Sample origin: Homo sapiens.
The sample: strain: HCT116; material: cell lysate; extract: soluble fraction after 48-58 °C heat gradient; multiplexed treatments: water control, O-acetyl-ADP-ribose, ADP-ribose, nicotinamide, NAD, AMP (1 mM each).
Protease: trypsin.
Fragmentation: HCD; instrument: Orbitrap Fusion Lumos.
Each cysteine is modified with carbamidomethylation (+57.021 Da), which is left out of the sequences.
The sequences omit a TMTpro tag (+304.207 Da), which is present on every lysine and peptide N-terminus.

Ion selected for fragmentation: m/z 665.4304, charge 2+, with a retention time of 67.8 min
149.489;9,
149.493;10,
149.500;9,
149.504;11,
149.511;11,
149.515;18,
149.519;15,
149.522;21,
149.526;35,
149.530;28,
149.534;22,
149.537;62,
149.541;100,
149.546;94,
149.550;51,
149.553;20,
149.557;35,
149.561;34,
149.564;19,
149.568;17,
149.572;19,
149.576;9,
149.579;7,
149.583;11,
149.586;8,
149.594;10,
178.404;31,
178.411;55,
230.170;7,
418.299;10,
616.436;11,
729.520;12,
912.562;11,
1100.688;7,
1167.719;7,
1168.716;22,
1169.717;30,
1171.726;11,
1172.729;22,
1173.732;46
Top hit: LVVLLQANR, probability 0.45; alternatively other, probability 0.55
Precursor neutral mass: 1328.846 Da
Assigned peaks:
149.489;9 "?",
149.493;10 "?",
149.500;9 "?",
149.504;11 "?",
149.511;11 "?",
149.515;18 "?",
149.519;15 "?",
149.522;21 "?",
149.526;35 "?",
149.530;28 "?",
149.534;22 "?",
149.537;62 "?",
149.541;100 "?",
149.546;94 "?",
149.550;51 "?",
149.553;20 "?",
149.557;35 "?",
149.561;34 "?",
149.564;19 "?",
149.568;17 "?",
149.572;19 "?",
149.576;9 "?",
149.579;7 "?",
149.583;11 "?",
149.586;8 "?",
149.594;10 "?",
178.404;31 "?",
178.411;55 "?",
230.170;7 "?",
418.299;10 "b1",
616.436;11 "b3",
729.520;12 "b4",
912.562;11 "y8",
1100.688;7 "?",
1167.719;7 "?",
1168.716;22 "?",
1169.717;30 "?",
1171.726;11 "?",
1172.729;22 "?",
1173.732;46 "?"